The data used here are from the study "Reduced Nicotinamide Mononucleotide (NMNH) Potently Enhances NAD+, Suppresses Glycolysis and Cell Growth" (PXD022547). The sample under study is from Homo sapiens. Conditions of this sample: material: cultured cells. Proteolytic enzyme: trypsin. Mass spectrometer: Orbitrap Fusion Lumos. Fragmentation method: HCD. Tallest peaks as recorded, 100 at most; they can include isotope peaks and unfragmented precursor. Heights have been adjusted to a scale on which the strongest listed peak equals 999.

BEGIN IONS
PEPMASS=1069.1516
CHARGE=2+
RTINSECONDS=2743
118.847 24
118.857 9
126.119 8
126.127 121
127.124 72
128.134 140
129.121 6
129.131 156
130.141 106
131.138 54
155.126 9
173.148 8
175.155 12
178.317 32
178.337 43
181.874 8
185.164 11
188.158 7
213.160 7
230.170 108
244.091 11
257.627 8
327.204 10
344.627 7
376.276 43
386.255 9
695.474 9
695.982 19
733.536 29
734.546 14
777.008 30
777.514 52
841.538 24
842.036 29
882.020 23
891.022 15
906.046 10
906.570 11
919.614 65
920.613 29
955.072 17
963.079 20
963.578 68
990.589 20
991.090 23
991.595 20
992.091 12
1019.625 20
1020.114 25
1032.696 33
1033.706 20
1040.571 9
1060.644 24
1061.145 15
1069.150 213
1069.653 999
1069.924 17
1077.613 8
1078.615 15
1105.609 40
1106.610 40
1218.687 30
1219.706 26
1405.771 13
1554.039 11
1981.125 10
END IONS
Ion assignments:
y1 +K[TMT6plex]	376.276
y2 +K[TMT6plex]	733.536
y3 +W	919.614
y4 +I	1032.696
y5(2+) +K[TMT6plex]	695.474
y6(2+) +Y	777.008
y7(2+) +E	841.538
y8(2+) +E	906.046
y9(2+) +N	963.079
y10(2+) +I	1019.625
b2 +VI	213.160
b3 +N	327.204
b7	1105.609
b8 +I	1218.687
a2	185.164
a7	1077.613
p-NH3(2+)	1060.644
p(2+)	1069.150
tag ion	230.170
tag reporter	126.119
tag reporter	126.127
tag reporter	127.124
tag reporter	128.134
tag reporter	129.131
tag reporter	130.141
tag reporter	131.138
y6(2+) 13C	777.514
y7(2+) 13C	842.036
y3 13C	920.613
y4 13C	1033.706
p-NH3(2+) 13C	1061.145
b7 13C	1106.610
Matches:
1. VINEEYK[TMT6plex]IWK[TMT6plex]K[TMT6plex], near certain
Elemental formula: C93[13C]12H168N19[15N]3O24 | Monoisotopic mass: 2136.2915 Da | Mass error: -1.4 ppm | Intensity explained: 50% | Observed mass: 2136.289 Da | Order not shown by the fragments: none